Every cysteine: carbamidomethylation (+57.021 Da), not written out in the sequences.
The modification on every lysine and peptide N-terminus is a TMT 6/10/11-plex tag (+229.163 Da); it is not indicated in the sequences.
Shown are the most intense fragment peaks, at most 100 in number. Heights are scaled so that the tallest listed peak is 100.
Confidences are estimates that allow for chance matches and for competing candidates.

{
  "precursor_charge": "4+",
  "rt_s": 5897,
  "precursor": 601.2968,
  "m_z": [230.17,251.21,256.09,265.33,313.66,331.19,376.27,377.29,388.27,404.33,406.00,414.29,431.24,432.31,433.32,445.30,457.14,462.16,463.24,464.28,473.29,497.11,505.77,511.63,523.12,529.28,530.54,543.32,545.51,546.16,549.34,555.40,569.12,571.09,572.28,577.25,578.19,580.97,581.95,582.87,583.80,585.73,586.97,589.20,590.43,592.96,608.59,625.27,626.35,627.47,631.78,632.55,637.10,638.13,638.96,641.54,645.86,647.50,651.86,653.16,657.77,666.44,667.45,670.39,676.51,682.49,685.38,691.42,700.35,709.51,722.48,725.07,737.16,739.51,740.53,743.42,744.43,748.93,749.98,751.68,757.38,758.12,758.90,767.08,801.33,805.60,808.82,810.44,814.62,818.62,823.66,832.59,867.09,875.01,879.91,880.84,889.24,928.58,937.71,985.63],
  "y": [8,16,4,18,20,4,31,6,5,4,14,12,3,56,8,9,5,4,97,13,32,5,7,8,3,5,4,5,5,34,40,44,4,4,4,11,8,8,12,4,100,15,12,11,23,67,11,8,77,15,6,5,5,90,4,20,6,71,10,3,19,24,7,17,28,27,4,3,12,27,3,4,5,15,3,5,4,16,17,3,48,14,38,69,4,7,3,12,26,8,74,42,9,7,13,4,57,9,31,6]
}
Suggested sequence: TTPPMLDSDGSFFLYSK plus a calcium ion in place of two protons (+37.947 Da), site not determined
Assignment confidence: good
Other contenders: n/a
Measured neutral mass: 2401.158 Da
Peak identities: 463.24 [y2], 626.35 [y3 or b4], 823.66 [y12^2], 767.08 [y11^2], 889.24 [y13^2 or b14^2], 432.31 [b2], 757.38 [b5], 832.59 [b13^2], 758.90 [b12^2], 376.27 [y1], 937.71 [y14^2], 709.51 [y10^2], 313.66 [y3^2 or b4^2], 749.98 [b12-18^2], 739.51 [y4], 879.91 [b14-18^2 or y13-18^2], 464.28 [y2 M+1], 700.35 [y10-18^2], 414.29 [b2-18], 589.20 [y8^2], 445.30 [y2-18], 928.58 [y14-18^2], 433.32 [b2 M+1], 377.29 [y1 M+1], 985.63 [b7], 529.28 [b3], 331.19 [b1], 404.33 [a2], 740.53 [y4 M+1]

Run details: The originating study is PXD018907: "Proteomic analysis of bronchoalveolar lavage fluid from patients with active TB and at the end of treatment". Sample origin: Homo sapiens. Enzymatic digestion was performed using trypsin. Run on Orbitrap Fusion Lumos, fragmented with CID. Fragment tolerance: 0.5 m/z.